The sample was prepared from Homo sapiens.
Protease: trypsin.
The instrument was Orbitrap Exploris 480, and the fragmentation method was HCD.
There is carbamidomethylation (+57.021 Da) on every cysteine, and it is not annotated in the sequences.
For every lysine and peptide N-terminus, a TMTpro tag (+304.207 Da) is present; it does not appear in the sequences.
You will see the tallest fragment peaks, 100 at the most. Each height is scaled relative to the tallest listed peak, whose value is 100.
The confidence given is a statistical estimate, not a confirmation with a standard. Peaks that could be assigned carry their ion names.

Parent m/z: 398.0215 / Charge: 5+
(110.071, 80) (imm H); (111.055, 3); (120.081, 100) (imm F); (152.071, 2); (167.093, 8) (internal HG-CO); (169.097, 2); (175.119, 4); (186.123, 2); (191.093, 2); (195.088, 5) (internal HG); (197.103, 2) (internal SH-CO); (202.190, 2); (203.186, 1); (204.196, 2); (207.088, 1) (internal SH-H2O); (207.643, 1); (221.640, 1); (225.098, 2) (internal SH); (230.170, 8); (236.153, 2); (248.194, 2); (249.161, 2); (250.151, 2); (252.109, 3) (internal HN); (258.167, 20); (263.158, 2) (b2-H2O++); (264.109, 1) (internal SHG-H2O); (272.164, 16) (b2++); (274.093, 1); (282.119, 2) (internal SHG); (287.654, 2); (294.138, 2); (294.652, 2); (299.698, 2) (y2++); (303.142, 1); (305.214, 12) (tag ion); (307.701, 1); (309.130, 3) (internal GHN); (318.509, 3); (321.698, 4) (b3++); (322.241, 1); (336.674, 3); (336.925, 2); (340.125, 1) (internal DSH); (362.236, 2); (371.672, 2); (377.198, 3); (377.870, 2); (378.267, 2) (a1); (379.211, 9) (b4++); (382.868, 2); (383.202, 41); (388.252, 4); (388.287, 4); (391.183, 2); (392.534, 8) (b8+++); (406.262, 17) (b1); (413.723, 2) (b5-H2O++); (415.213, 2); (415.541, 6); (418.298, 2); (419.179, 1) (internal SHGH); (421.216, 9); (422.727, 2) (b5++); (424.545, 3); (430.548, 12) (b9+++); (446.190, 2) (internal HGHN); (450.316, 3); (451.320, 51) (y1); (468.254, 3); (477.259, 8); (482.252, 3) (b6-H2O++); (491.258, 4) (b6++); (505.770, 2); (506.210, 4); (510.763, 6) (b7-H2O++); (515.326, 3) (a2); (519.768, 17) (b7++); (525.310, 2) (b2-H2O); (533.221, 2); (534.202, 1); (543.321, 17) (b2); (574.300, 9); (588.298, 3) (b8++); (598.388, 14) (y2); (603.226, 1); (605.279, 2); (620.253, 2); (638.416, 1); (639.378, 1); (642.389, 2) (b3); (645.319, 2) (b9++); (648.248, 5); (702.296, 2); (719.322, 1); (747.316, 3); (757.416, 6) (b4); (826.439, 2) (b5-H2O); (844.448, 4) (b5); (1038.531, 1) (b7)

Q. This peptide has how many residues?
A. 12 residues long.

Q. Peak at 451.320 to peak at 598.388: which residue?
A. Measured gap 147.068 versus residue mass 147.068: a match to phenylalanine (F).

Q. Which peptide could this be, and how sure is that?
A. THVDSHGHNVFK
Match confidence: secure